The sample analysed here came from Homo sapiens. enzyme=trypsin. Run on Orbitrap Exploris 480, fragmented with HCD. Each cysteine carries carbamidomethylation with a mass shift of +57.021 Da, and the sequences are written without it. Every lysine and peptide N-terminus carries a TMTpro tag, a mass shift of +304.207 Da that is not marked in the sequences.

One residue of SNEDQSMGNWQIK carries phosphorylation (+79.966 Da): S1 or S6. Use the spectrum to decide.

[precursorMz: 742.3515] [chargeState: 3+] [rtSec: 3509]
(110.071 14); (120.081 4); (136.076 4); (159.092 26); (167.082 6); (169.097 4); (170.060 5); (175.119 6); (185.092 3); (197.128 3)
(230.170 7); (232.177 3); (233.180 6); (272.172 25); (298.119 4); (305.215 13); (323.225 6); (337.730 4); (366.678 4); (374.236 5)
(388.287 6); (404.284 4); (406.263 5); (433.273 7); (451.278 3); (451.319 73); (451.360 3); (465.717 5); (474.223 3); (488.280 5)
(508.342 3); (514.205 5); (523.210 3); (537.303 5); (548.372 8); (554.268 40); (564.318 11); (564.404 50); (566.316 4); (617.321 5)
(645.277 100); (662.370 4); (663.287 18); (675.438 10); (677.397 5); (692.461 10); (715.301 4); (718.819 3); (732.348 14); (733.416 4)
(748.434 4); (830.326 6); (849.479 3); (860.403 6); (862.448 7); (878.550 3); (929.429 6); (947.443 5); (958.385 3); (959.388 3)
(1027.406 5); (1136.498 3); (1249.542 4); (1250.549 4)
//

The location is S1: S[Phospho]NEDQSMGNWQIK. The ion evidence from b3 at 715.301, b4 at 830.326 and b5 at 958.385 matches a modified S1 and not a modification on S6.

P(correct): 90%
Peak identities:
- imm. W, 159.092
- whole tag, 305.215
- y1, 451.319
- b2-98, 488.280
- y2, 564.404
- b3-98, 617.321
- y3-17, 675.438
- y3, 692.461
- b3, 715.301
- b4-98, 732.348
- b4, 830.326
- b5-98, 860.403
- y4, 878.550
- b6-98, 947.443
- b5, 958.385
- b5 isotope, 959.388
- b6-18, 1027.406
- b9-98, 1249.542
- b9-98 isotope, 1250.549